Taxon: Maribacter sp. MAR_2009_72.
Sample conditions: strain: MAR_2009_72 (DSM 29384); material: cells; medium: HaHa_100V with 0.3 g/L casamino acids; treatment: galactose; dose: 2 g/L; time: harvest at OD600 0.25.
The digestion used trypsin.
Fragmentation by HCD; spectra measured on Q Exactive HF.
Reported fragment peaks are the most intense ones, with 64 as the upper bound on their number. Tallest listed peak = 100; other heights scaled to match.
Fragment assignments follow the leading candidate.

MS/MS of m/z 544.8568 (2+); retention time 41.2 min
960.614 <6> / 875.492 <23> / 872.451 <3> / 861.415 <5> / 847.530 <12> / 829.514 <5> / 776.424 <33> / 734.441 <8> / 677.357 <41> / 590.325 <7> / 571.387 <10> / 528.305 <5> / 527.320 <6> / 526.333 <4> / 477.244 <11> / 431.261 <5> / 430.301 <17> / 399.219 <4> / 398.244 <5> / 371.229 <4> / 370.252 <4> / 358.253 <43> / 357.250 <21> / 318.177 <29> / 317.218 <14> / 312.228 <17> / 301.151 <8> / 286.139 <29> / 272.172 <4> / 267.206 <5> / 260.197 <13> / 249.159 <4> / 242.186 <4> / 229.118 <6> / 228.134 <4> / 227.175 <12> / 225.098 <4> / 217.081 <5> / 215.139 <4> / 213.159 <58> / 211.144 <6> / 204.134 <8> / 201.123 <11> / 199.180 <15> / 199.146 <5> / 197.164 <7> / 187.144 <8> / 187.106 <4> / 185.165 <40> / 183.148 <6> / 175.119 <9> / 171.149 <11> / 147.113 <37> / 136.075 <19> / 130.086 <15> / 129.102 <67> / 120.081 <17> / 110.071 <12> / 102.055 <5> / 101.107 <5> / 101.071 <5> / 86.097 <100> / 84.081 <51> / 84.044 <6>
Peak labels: 147.113: y1, 260.197: y2, 571.387: y5, 734.441: y6, 847.530: y7, 960.614: y8, 242.186: b2, 829.514: b7, 129.102: y1-H2O, 130.086: y1-NH3, 101.107: a1, 84.081: immonium K-NH3, 86.097: immonium L/I, 136.075: immonium Y
Call: KLLYPTILK
Certainty: confident
Chemical formula: C54H93N11O12; Monoisotopic mass: 1087.7005 Da; Error: -1.3 ppm; Explained intensity: 36%; Bonds covered: 6 of 8; Order not fixed by the main ion series: P5-I7
Probable second peptide in the scan: VLVVSITSNR, charge 2, m/z 544.33; its peaks: 175.119: y1, 213.159: b2, 312.228: b3, 477.244: y4, 590.325: y5, 677.357: y6, 776.424: y7, 875.492: y8